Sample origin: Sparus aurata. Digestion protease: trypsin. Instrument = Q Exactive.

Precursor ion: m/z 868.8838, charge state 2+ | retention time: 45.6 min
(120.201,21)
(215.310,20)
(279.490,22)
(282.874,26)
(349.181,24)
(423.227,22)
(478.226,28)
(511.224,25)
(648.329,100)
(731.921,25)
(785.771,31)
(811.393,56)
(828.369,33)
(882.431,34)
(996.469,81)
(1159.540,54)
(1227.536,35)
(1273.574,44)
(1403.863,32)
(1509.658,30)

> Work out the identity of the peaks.
* 349.181 = y3 +SSR
* 478.226 = y4 +E
* 648.329 = y6 +GL
* 811.393 = y7 +Y
* 882.431 = y8 +A
* 996.469 = y9 +N
* 1159.540 = y10 +Y
* 1273.574 = y11 +N

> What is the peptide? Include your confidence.
QTSM[Oxidation]NYNAYGLESSR [very strong]

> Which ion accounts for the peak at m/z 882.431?
The ion observed at m/z 882.431 is y8. It represents the last 8 residues (AYGLESSR), charge 1+.